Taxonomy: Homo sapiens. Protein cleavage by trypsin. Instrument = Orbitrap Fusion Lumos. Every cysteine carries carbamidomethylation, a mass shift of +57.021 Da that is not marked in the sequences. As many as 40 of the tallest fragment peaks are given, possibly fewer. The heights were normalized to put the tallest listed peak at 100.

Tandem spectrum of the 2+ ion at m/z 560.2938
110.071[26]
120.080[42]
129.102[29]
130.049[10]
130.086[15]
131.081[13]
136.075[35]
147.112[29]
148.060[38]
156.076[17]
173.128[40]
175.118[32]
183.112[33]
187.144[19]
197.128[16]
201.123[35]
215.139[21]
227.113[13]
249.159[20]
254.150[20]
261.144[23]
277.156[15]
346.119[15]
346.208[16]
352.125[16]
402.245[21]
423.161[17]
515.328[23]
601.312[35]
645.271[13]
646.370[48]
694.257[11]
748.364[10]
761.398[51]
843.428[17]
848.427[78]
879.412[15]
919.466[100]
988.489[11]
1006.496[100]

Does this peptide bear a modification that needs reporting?
No reportable modification.

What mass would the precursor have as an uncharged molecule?
1118.573 Da = 2 × (m/z − 1.00728).

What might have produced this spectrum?
LSASDMLQVR (very high, 99%)

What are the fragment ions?
a2 173.128
y1 175.118
b2-H2O 183.112
b2 201.123
b3-H2O 254.150
y3 402.245
y4 515.328
y5 646.370
y6 761.398
y7 848.427
y8 919.466
y9-H2O 988.489
y9 1006.496

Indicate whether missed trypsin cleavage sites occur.
None.

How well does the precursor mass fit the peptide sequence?
The m/z calculates to 560.2950, so the error is -2.1 ppm.